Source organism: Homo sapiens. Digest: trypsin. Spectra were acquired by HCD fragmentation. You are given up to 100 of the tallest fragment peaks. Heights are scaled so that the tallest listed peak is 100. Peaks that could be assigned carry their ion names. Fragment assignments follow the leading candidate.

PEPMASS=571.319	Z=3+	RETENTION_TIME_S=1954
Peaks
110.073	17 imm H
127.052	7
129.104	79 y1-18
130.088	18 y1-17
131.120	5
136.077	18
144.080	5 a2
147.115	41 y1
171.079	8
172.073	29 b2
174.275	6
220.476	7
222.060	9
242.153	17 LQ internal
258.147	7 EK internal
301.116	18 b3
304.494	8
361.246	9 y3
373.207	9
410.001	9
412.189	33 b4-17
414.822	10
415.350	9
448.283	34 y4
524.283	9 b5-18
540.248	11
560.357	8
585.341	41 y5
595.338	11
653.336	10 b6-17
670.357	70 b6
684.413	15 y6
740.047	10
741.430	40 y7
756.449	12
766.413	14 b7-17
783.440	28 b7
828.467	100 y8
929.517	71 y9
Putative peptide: NGEKLQLTSGVHSTIK
Probability correct: 99%
Next best: n/a
PTMs: none
Calculated mass: 1710.9264 Da
Protein: Interferon-inducible protein AIM2 (AIM2, O14862)
Position in protein: 320-335
Organism: Homo sapiens
Neutral mass: 1710.935 Da
Residues the ladder does not order: N1-G2, K4-Q6, T14-I15